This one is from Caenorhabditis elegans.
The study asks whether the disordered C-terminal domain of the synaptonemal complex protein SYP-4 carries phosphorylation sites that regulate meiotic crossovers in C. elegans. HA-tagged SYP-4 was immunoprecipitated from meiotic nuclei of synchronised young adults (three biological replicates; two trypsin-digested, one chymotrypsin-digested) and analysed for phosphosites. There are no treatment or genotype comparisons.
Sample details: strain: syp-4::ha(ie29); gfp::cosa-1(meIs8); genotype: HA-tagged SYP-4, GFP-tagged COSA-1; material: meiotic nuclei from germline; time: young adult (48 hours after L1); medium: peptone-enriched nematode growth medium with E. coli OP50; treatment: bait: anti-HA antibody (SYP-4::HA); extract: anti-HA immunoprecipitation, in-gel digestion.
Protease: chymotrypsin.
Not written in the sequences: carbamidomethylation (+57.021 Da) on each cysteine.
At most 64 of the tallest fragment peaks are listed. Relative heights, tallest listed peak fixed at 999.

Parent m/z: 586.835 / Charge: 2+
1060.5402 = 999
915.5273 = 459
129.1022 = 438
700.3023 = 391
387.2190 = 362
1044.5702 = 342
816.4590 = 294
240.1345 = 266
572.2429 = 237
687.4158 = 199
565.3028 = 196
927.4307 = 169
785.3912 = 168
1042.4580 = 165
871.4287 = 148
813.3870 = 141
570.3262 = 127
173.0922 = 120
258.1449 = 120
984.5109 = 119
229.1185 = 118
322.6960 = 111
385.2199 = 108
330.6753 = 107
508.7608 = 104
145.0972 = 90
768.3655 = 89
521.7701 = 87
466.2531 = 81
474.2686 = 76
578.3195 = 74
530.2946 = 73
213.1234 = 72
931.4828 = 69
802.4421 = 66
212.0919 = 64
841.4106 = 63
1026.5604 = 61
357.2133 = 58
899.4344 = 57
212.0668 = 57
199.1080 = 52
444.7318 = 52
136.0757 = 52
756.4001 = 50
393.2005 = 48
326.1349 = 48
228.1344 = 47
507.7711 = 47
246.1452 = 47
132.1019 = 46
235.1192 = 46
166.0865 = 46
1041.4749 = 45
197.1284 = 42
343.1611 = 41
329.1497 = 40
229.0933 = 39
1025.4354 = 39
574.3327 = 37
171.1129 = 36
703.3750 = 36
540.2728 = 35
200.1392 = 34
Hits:
1. KEVETQVARL: 0.99
PTMs: none
Molecular formula: C50H89N15O17
Calculated mass: 1171.6561 Da
Bond coverage: 5 of 9
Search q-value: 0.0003
From protein: long-chain-fatty-acid--CoA ligase (acs-4, Q20121)
Protein's organism: Caenorhabditis elegans
Neutral mass: 1171.655 Da
Ion assignments: 132.1019 is y_1; 687.4158 is y_6; 816.4590 is y_7; 915.5273 is y_8; 1044.5702 is y_9; 258.1449 is b_2; 357.2133 is b_3; 1026.5604 is y_9-H2O; 240.1345 is b_2-H2O; 578.3195 is parent-NH3++